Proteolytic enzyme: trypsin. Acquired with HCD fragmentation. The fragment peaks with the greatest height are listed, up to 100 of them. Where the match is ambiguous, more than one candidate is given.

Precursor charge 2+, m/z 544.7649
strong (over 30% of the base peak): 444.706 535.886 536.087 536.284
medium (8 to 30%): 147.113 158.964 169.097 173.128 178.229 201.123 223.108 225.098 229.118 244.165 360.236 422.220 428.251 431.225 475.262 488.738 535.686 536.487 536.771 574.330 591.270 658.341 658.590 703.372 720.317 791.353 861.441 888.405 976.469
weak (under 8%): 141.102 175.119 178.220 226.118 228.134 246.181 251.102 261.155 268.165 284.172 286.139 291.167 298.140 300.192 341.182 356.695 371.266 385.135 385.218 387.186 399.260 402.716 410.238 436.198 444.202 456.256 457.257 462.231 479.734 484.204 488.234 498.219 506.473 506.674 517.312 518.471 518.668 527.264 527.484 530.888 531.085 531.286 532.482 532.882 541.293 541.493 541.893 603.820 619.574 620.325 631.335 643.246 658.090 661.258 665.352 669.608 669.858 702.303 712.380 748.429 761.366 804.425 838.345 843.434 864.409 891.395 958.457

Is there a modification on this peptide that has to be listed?
Modifications to report: none.

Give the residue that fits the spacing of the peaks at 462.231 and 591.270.
The residue mass of glutamate (E) is 129.043, which matches the gap of 129.039.

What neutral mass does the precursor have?
1087.515 Da = 2 × (m/z − 1.00728).

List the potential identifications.
SLPAEEGNSGK
Conf.: 0.99

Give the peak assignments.
147.11 y1; 173.13 a2; 201.12 b2; 223.11 y5-NH3²⁺; 291.17 y3; 298.14 internal PAE; 444.71 y9²⁺; 462.23 y5; 484.20 internal PAEEG; 591.27 y6; 702.30 y7-H2O; 720.32 y7; 791.35 y8; 888.41 y9

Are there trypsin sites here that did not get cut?
No.